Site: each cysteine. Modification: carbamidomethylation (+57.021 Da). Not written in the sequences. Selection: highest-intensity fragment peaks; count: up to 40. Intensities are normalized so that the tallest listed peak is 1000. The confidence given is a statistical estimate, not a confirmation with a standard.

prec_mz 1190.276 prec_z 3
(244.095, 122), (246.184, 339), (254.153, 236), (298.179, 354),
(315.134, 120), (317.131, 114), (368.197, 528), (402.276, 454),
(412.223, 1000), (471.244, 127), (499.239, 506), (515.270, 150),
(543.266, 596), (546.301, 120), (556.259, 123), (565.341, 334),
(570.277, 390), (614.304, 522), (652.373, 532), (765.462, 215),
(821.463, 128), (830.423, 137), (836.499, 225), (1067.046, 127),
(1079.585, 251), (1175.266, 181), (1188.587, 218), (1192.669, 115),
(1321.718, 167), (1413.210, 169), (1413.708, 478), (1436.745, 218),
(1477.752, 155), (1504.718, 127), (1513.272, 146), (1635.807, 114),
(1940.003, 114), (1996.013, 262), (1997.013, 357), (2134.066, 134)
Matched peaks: no assignments
Peptide candidates: not identified
Neutral mass: 3567.806 Da

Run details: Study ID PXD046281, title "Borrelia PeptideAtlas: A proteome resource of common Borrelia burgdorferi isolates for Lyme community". Derived from Borreliella burgdorferi. Conditions of this sample: strain: B31; time: stationary phase; method: Q Exactive.